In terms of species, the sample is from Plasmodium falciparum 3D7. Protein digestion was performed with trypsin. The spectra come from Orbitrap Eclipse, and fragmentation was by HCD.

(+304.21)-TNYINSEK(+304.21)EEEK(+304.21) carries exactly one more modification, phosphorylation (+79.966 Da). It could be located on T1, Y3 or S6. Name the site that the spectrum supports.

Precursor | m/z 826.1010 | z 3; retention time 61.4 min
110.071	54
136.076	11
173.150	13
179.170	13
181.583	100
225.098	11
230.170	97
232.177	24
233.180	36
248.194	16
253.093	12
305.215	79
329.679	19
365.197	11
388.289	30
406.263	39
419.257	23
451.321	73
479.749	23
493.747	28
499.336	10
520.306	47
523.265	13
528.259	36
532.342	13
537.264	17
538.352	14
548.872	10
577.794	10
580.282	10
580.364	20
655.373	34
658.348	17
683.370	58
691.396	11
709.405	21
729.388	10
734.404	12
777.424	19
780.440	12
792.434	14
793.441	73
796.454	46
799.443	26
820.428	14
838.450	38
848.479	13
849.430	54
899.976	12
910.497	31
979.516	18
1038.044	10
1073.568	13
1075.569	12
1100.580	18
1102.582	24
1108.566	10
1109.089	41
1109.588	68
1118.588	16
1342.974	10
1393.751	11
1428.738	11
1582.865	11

Position of the modification: S6. Written out: (+304.21)-TNYINS(+79.97)EK(+304.21)EEEK(+304.21). Modification at S6 explains b3 at 683.370, b4 at 796.454 and b5 at 910.497; modification at Y3 does not. For b2 at 520.306, b3 at 683.370 and b4 at 796.454, S6 gives a match and placement on T1 gives none.

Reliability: 0.99
Ions assigned: {"Y immonium": 136.076, "cleaved tag": 305.215, "b1": 406.263, "y1": 451.321, "b2": 520.306, "y2": 580.364, "a3": 655.373, "b3": 683.370, "y3-H2O": 691.396, "y3": 709.405, "precursor-H3PO4^3+": 793.441, "b4": 796.454, "precursor-NH3^3+": 820.428, "y4": 838.450, "y9-H3PO4^2+": 848.479, "b10-H3PO4^2+": 899.976, "b5": 910.497, "b6-H3PO4": 979.516, "b7-H3PO4": 1108.566, "y8-H3PO4": 1582.865}